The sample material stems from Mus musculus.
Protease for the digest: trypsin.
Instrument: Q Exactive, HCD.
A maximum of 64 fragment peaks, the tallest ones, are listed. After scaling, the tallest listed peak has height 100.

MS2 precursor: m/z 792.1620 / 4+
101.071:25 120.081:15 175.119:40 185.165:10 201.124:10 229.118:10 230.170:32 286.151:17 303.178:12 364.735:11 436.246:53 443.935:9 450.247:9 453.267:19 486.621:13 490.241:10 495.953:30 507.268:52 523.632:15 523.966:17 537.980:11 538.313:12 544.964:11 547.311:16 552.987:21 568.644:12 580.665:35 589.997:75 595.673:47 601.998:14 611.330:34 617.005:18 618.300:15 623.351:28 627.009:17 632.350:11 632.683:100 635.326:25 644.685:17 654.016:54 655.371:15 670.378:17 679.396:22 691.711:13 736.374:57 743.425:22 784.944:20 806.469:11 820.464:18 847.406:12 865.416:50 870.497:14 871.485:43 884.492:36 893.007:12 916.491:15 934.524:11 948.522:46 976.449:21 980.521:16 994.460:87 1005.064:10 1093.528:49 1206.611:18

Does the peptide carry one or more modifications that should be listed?
Yes, the peptide carries a TMT 6/10/11-plex tag on the N-terminus, a TMT 6/10/11-plex tag on K6 and oxidation on M9.

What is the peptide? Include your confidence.
[TMT6plex]-RLQEDK[TMT6plex]EQM[Oxidation]AQQLVEETQGFQR [90%]

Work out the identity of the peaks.
101.071 immonium Q | 120.081 immonium F | 175.119 y_1 | 201.124 int(VE-CO) | 229.118 int(VE) | 230.170 tag ion | 286.151 y_2-NH3 | 303.178 y_2 | 436.246 b_5++ | 450.247 y_3 | 453.267 b_7+++ | 490.241 y_4-NH3 | 495.953 b_8+++ | 507.268 y_4 | 544.964 b_9+++ | 568.644 b_10+++ | 611.330 b_11+++ | 618.300 y_5-NH3 | 635.326 y_5 | 654.016 b_12+++ | 679.396 b_7++ | 691.711 b_13+++ | 736.374 y_6 | 743.425 b_8++ | 847.406 y_7-H2O | 865.416 y_7 | 871.485 b_5 | 916.491 b_11++ | 976.449 y_8-H2O | 980.521 b_12++ | 994.460 y_8 | 1093.528 y_9 | 1206.611 y_10

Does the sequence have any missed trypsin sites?
2, namely after R1 and K6.